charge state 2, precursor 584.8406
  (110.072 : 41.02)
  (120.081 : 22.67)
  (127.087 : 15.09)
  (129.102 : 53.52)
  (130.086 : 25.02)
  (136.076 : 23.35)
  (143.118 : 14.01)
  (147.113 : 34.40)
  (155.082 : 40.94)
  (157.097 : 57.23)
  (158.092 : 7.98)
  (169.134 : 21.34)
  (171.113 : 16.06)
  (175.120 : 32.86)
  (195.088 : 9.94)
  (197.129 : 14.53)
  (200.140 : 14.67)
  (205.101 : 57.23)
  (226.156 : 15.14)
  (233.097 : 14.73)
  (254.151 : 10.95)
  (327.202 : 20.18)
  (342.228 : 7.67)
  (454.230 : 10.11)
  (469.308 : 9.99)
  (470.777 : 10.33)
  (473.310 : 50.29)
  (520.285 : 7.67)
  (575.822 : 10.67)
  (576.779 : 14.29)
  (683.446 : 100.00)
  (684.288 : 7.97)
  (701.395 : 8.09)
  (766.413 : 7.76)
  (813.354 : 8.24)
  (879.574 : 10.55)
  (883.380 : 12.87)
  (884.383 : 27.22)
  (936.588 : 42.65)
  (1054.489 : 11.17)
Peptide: TMGPVPLPTKK
Reliability: 99%
Elemental formula: C53H93N13O14S; Monoisotopic mass: 1167.6686 Da; Mass error: -1.6 ppm; Intensity explained: 46%; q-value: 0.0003
Marked peaks: y1 147.113, y4 473.310, y6 683.446, y6²⁺ 342.228, y8 879.574, y9 936.588, b2 233.097, y1-H2O 129.102, y1-NH3 130.086, a2 205.101, GPV internal 254.151, PTK internal 327.202

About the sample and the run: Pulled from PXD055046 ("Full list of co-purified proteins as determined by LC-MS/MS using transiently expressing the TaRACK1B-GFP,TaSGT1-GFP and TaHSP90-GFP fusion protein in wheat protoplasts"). Taxonomy: Triticum aestivum. GFP-tagged wheat proteins TaRACK1B, TaSGT1 and TaHSP90 were transiently expressed in wheat protoplasts and immunoprecipitated to identify their co-purifying interacting proteins by LC-MS/MS. Each run holds the pull-down of one bait protein. The digesting enzyme was trypsin. Acquired with HCD fragmentation.